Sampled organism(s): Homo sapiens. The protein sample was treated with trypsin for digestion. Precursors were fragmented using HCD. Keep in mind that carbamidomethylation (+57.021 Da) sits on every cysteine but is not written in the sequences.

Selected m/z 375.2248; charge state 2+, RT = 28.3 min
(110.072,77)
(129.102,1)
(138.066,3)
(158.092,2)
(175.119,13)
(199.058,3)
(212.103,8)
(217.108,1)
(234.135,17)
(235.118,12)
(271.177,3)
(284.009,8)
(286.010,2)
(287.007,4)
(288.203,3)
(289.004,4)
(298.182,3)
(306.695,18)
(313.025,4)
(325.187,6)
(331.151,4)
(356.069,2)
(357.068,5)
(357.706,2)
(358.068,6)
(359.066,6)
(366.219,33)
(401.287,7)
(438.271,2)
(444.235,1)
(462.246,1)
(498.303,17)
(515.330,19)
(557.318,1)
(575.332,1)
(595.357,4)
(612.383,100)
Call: HPNILR
Confidence: 0.80
Not ruled out: HPNIIR 0.10; HPNLIR 0.10
The sequence fits with Ile and with Leu.
Peaks accounted for for the first candidate: 110.07 is immonium H, 158.09 is y1-NH3, 175.12 is y1, 212.10 is int PN, 217.11 is b2-H2O, 235.12 is b2, 271.18 is y2-NH3, 288.20 is y2, 298.18 is y5-NH3++, 306.70 is y5++, 325.19 is int PNI, 331.15 is b3-H2O, 366.22 is precursor-H2O++, 401.29 is y3, 438.27 is int PNIL, 444.24 is b4-H2O, 462.25 is b4, 498.30 is y4-NH3, 515.33 is y4, 557.32 is b5-H2O, 575.33 is b5, 595.36 is y5-NH3, 612.38 is y5